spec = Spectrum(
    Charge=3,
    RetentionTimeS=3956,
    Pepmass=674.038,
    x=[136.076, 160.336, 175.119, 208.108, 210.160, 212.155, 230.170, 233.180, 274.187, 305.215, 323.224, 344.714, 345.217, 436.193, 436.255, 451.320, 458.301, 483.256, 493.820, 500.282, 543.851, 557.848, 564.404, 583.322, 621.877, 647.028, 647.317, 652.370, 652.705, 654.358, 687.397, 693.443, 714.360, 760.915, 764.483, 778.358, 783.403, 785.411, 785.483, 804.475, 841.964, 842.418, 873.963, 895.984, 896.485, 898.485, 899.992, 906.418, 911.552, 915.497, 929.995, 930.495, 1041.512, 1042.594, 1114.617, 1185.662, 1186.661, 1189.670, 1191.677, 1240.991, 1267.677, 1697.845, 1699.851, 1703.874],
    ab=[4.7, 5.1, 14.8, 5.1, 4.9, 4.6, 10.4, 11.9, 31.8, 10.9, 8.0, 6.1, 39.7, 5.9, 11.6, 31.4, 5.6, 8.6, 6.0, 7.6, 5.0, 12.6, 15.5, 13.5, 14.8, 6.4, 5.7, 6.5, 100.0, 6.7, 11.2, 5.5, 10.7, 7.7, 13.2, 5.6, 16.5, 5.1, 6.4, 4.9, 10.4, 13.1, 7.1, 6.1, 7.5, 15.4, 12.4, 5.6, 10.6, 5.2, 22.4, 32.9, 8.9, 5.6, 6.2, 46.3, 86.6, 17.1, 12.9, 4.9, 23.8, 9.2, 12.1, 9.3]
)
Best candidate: (tmtpro)-RLDLIAQQMM(ox)PEVR
Match confidence: confident
Alternative assignments: nothing close
Formula: C80[13C]7H151N23[15N]2O25S2
Monoisotopic mass: 2019.0930 Da
Matched intensity: 41%
Termini: one end was not made by the enzyme
Residues the ladder does not order: R1-D3, P11-E12
Fragment assignments:
precursor-CH4SO³⁺	652.705
b3²⁺	345.217
y2	274.187
y11-CH4SO	1267.677
b8²⁺	621.877
y1	175.119
y5-CH4SO	583.322
y7-CH4SO	842.418
b7²⁺	557.848
b9²⁺	687.397
tag ion	305.215
y6-CH4SO	714.360
y9-CH4SO	1041.512
y4-NH3	483.256
b10²⁺	760.915
y4	500.282
b12²⁺	873.963
b4-NH3	785.483
b6²⁺	493.820
y5	647.317
b5²⁺	458.301
y7	906.418
y6	778.358

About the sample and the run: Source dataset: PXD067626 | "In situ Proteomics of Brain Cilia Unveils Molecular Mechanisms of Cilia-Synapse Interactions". The biological source of the sample is Mus musculus. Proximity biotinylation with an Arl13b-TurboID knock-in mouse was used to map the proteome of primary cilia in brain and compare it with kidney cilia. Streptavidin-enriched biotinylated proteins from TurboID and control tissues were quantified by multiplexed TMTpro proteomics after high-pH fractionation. Recorded for this sample: extract: streptavidin-enriched biotinylated proteins; fraction: fraction 9. Proteolytic enzyme: trypsin. Method used for fragmentation: HCD.